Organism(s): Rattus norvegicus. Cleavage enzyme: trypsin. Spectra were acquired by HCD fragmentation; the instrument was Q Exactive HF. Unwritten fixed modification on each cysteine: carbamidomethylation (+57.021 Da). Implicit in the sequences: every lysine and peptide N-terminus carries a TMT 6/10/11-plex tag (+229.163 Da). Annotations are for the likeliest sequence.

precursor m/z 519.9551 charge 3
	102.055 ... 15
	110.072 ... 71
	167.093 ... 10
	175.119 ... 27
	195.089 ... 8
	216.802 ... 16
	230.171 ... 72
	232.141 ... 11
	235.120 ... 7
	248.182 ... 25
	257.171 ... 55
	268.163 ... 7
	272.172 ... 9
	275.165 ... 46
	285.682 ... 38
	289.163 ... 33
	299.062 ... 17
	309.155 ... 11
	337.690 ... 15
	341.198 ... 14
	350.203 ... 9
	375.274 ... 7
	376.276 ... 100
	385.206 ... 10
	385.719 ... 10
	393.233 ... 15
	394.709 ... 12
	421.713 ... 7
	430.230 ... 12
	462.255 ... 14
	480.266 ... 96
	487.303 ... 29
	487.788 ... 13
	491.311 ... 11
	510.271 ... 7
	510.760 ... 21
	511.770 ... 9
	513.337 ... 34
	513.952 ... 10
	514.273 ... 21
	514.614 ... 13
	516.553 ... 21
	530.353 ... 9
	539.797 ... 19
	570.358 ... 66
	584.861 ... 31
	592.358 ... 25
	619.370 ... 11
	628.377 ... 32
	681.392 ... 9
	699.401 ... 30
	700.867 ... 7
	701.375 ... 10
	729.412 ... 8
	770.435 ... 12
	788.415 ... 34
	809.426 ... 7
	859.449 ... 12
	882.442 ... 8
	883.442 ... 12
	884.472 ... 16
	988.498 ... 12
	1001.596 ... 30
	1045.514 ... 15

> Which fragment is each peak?
376.276 -> y1+ +K; 513.337 -> y2+ +H; 257.171 -> y2++; 570.358 -> y3+ +G; 285.682 -> y3++; 699.401 -> y4+ +E; 350.203 -> y4++; 770.435 -> y5+ +A; 385.719 -> y5++; 884.472 -> y6+ +N; 539.797 -> y8++ +PP; 393.233 -> b1+ +Y; 480.266 -> b2+ +S; 788.415 -> b5+ +PPN; 859.449 -> b6+ +A; 988.498 -> b7+ +E; 1045.514 -> b8+ +G; 681.392 -> y4-H2O+; 341.198 -> y4-H2O++; 462.255 -> b2-H2O+; 513.952 -> parent-H2O+++; 514.273 -> parent-NH3+++; 167.093 -> internal-GH-CO; 195.089 -> internal-GH; 309.155 -> internal-PPN; 102.055 -> imm. E; 110.072 -> imm. H; 230.171 -> whole tag

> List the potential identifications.
YSPPNAEGHK [99%]

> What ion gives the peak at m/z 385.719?
The signal at m/z 385.719 is annotated y5++: the last 5 residues (AEGHK), charge 2+.

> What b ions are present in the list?
b1, b2, b5, b6, b7 and b8.